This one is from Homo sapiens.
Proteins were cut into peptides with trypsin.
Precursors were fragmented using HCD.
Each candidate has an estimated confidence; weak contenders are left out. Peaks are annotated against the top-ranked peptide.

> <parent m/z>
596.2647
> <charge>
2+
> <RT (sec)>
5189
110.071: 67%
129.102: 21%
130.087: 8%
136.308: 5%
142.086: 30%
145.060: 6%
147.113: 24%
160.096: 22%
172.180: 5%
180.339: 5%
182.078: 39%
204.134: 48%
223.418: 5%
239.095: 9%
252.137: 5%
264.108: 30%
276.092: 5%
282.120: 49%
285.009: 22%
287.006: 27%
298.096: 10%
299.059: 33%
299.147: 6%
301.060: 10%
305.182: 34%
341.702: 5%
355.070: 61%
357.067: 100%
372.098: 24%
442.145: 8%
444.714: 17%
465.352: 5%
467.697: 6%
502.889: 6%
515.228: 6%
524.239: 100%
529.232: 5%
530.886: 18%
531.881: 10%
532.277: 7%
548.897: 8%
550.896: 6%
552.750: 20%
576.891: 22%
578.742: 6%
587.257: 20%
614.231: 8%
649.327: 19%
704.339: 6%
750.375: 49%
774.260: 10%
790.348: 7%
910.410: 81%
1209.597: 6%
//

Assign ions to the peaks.
| m/z | ion |
|---|---|
| 147.11 | y1 |
| 204.13 | y2 |
| 305.18 | y3 |
| 649.33 | y6 |
| 750.38 | y7 |
| 910.41 | y8 |
| 524.24 | y9++ |
| 552.75 | y10++ |
| 145.06 | b2 |
| 282.12 | b3 |
| 442.15 | b4 |
| 614.23 | b6 |
| 774.26 | b7 |
| 129.10 | y1-H2O |
| 130.09 | y1-NH3 |
| 515.23 | y9-H2O++ |
| 264.11 | b3-H2O |
| 587.26 | precursor-H2O++ |
| 298.10 | int HC[Carbamidomethyl] |
| 110.07 | imm H |

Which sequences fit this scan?
SGHC[Carbamidomethyl]TAC[Carbamidomethyl]LTGK, probability 99%

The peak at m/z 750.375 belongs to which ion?
m/z 750.375 is y7: the last 7 residues (TACLTGK), charge 1+.

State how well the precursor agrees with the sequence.
theoretical_mz=596.2659; error=-2.0 ppm.

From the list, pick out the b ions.
b2, b3, b4, b6 and b7.

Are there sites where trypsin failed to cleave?
No missed sites.